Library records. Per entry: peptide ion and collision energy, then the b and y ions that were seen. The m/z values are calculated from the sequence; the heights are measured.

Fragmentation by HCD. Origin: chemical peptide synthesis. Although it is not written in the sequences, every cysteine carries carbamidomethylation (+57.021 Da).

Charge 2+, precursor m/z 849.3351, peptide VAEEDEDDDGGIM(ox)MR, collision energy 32
```
  171.113 100 b2
  175.119 25 y1
  300.155 46 b3
  306.159 27 y2
  429.198 13 b4
  453.195 47 y3
  544.225 8 b5
  566.279 16 y4
  623.300 19 y5
  680.322 77 y6
  795.349 47 y7
  910.376 52 y8
  1025.403 74 y9
  1154.445 37 y10
  1269.472 65 y11
  1398.515 33 y12
  1527.557 13 y13
  1598.594 5 y14
```

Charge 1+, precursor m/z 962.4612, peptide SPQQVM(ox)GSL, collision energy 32
```
  185.092 14 b2
  276.155 1 y3
  313.151 21 b3
  423.191 24 y4
  441.209 100 b4
  522.259 19 y5
  540.278 54 b5
  650.318 5 y6
  687.313 12 b6
  744.334 5 b7
  831.367 4 b8
  875.429 6 y8
```

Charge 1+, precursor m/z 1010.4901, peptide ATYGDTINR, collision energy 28
```
  175.119 20 y1
  289.162 4 y2
  402.246 3 y3
  503.294 100 y4
  508.204 5 b5
  609.251 8 b6
  618.321 3 y5
  675.342 2 y6
  722.336 3 b7
  838.405 4 y7
```

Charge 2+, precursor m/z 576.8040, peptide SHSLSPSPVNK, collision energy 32
```
  147.113 6 y1
  225.098 100 b2
  261.156 24 y2
  305.153 1 b6 2+
  312.130 24 b3
  348.669 1 b7 2+
  360.224 2 y3
  425.214 7 b4
  457.277 26 y4
  512.246 15 b5
  533.288 11 y10 2+
  544.309 4 y5
  609.299 2 b6
  641.362 33 y6
  696.331 10 b7
  728.394 27 y7
  793.384 1 b8
  841.478 19 y8
  892.452 7 b9
  928.510 60 y9
  1006.495 3 b10
```